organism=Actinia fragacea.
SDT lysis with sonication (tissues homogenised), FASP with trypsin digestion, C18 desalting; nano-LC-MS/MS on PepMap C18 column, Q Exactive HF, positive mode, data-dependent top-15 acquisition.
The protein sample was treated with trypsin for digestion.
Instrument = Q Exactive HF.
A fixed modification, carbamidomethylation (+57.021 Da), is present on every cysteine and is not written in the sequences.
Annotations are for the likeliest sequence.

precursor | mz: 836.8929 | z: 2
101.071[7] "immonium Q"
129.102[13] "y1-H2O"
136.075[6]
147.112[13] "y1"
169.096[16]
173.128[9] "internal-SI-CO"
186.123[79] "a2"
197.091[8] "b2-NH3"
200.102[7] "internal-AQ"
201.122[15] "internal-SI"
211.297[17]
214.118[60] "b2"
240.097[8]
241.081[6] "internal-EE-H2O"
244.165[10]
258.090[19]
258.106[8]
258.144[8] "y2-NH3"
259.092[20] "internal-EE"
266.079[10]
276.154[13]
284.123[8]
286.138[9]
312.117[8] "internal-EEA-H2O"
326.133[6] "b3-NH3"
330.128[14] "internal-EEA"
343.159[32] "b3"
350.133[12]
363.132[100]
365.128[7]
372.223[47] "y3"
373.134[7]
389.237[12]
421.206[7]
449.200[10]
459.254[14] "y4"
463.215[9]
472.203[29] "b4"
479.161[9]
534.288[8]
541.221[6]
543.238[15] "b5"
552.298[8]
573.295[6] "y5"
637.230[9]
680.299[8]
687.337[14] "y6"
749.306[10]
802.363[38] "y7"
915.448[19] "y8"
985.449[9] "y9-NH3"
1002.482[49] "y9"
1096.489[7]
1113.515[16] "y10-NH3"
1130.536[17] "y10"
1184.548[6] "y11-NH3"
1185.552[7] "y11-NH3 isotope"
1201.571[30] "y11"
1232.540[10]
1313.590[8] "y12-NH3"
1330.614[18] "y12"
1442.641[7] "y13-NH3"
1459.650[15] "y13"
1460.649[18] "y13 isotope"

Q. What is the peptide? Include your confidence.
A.
1. NVEEAQSIDNNSPQK (very high)